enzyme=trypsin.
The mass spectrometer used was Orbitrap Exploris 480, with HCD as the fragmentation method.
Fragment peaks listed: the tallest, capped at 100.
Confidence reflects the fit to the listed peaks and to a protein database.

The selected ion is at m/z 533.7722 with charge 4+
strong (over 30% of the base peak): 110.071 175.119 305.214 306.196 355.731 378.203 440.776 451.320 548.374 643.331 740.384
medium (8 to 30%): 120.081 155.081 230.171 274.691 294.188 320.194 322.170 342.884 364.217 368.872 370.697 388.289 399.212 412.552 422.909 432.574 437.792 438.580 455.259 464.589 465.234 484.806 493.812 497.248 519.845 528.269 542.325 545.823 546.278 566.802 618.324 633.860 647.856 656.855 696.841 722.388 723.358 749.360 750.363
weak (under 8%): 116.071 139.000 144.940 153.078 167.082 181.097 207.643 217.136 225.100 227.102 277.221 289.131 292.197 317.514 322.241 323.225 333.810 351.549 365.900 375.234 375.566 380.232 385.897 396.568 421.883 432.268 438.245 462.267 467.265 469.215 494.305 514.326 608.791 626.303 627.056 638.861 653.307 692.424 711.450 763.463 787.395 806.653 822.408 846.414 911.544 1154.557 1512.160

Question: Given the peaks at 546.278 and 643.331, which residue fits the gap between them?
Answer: The peaks are 97.053 apart, matching proline (P) with residue mass 97.053.

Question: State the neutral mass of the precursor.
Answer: 2131.060 Da, from (m/z − 1.00728) × 4.

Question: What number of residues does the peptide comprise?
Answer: A total of 15 residues.

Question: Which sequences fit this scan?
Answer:
1. (tmtpro)-RPPRS(ph)PGMEPPFSHR: 0.99

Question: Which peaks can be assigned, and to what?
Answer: y1 (175.119), y3 (399.212), y4 (546.278), y5 (643.331), y5^2+ (322.170), y6 (740.384), y6^2+ (370.697), b7^2+ (566.802), b7^3+ (378.203), b8^3+ (421.883), b9^2+ (696.841), b10^3+ (497.248), y4-H2O (528.269), y5-NH3 (626.303), y6-NH3 (723.358), y14-H3PO4^2+ (787.395), b5-H3PO4^2+ (440.776), b9-H3PO4^2+ (647.856), immonium H (110.071), immonium F (120.081), tag ion (305.214)

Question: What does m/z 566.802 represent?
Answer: m/z 566.802 is due to b7^2+, that is, the first 7 residues (RPPRSPG), charge 2+.